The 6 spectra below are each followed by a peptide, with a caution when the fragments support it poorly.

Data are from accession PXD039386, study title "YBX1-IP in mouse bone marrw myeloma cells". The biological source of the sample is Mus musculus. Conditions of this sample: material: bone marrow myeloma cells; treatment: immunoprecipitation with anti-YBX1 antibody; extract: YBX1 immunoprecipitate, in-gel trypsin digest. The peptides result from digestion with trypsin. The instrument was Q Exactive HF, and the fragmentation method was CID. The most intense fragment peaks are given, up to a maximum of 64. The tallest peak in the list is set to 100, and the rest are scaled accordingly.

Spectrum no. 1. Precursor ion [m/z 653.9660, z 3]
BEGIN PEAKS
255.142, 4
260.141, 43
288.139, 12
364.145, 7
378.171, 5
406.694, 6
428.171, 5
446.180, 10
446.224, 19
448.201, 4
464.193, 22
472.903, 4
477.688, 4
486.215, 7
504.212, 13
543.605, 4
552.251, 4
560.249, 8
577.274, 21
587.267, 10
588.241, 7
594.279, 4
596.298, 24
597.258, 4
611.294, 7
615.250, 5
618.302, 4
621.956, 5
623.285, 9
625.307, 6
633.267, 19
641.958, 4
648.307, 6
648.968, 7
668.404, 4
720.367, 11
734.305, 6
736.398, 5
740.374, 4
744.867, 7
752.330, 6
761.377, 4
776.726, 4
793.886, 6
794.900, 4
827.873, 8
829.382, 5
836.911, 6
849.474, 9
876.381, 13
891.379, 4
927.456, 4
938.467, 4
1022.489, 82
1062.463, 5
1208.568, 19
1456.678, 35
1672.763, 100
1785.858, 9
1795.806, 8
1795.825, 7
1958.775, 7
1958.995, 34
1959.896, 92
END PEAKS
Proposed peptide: [Carbamyl]-MISEFTWPNHDLPSDK - long shot, 30%
Fragment matches:
y14: 1672.763
precursor: 1959.896
y9: 1022.489
a2: 260.141
y12: 1456.678
int PNHDL: 577.274
y4: 446.224
b5-18: 633.267
y10: 1208.568
b4: 504.212
b2: 288.139
y15: 1785.858
y14-18^2+: 827.873
b6: 752.330

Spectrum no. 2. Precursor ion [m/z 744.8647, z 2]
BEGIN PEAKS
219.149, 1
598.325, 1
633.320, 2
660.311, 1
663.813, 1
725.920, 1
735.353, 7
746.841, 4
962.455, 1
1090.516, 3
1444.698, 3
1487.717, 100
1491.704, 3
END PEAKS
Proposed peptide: [Carbamidomethyl]-LEVQATDREENK - long shot, 35%
Fragment matches:
y9: 1090.516
b5: 598.325
y8: 962.455

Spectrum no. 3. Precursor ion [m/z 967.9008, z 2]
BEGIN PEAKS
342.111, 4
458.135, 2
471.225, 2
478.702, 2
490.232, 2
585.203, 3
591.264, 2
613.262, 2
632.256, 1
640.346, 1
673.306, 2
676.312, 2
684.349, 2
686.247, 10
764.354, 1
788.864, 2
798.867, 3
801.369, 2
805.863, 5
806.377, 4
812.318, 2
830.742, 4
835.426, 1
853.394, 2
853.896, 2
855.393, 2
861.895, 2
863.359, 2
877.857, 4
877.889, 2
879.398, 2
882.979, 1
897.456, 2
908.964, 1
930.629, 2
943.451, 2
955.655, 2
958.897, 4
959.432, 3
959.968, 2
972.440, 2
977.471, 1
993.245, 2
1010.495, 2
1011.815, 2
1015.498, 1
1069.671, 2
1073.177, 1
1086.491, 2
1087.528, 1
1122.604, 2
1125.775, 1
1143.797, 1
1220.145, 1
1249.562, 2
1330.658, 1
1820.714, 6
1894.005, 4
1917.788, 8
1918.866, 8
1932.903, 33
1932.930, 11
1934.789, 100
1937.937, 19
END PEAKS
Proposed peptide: LPEEEFGHFYTQDC[Carbamidomethyl]Y - toss-up, 60%
Fragment matches:
precursor: 1934.789
y5: 686.247
precursor-18^2+: 958.897
y2: 342.111
y4: 585.203
b10: 1249.562
b9: 1086.491

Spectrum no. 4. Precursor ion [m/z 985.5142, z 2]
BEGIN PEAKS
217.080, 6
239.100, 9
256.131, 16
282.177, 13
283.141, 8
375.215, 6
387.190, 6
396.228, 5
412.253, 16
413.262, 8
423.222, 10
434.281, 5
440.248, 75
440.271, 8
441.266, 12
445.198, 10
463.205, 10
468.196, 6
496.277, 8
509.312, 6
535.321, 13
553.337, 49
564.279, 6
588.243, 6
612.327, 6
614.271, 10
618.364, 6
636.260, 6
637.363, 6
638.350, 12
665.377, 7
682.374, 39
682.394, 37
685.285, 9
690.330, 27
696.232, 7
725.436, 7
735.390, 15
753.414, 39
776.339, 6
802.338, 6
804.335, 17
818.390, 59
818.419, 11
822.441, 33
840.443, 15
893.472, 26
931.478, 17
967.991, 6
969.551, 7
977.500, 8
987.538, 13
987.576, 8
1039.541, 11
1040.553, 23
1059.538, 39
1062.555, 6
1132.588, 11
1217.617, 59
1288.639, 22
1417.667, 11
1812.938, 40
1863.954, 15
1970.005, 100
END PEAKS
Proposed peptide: [Carbamidomethyl]-TPAILEASAGAIQNLC[Carbamidomethyl]AGR - likely, 75%
Fragment matches:
precursor: 1970.005
b4: 440.248
y7: 818.390
y12: 1217.617
b5: 553.337
b7: 753.414
b6: 682.374
y10: 1059.538
y16^2+: 822.441
y6: 690.330
b9-18: 893.472
y13: 1288.639
y8: 931.478
a4: 412.253
b2: 256.131
b7-18: 735.390
b8: 840.443
b5-18: 535.321
b11: 1039.541
y14: 1417.667
y4: 463.205
y4-18: 445.198

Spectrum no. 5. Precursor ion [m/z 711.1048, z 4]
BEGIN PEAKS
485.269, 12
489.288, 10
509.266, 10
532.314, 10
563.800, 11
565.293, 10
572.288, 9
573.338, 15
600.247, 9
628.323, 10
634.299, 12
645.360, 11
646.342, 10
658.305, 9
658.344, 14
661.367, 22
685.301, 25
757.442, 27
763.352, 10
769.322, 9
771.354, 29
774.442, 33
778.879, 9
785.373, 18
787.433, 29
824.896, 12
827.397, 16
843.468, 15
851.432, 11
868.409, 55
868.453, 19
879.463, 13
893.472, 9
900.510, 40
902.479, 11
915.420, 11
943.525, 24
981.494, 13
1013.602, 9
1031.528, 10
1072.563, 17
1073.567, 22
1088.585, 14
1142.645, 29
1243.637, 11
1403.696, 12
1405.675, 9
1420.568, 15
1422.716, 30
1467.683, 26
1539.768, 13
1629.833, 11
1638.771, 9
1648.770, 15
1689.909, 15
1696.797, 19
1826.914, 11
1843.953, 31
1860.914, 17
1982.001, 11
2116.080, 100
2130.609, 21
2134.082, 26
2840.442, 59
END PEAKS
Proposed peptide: M[Oxidation]EIVDH[Carbamidomethyl]ALHALTDEVIIPHSGWER - long shot, 10%; M[Oxidation]EIVDHALH[Carbamidomethyl]ALTDEVIIPHSGWER - long shot, 10%; [Carbamidomethyl]-M[Oxidation]EIVDHALHALTDEVIIPHSGWER - long shot, 5%
Positional isomers that this scan does not fully resolve.
Fragment matches under the best match:
y7: 868.409
y6: 771.354
b16: 1860.914
b14: 1648.770
y17^3+: 658.344
y8: 981.494
y5: 634.299
b14^2+: 824.896

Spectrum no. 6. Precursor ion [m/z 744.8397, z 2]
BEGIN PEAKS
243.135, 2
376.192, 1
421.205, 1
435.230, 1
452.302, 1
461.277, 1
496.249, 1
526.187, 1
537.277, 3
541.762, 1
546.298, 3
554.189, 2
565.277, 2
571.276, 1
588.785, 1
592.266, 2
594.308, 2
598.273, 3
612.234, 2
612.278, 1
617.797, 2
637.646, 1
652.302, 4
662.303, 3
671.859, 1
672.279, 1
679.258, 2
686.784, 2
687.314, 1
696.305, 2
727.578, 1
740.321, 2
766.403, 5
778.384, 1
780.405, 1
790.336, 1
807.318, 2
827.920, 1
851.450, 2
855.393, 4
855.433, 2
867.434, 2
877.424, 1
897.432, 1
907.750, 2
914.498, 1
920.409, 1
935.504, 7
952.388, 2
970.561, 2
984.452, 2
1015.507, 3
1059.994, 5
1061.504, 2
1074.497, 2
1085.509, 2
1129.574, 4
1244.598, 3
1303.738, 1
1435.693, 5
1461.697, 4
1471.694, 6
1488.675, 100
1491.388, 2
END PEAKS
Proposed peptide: DEDH[Carbamidomethyl]GILDQFSR - toss-up, 40%
Fragment matches:
precursor: 1488.675
y8: 935.504
y5: 652.302
y9: 1129.574
y10: 1244.598
y4: 537.277
b4: 554.189
b8: 952.388
a4: 526.187
y11^2+: 687.314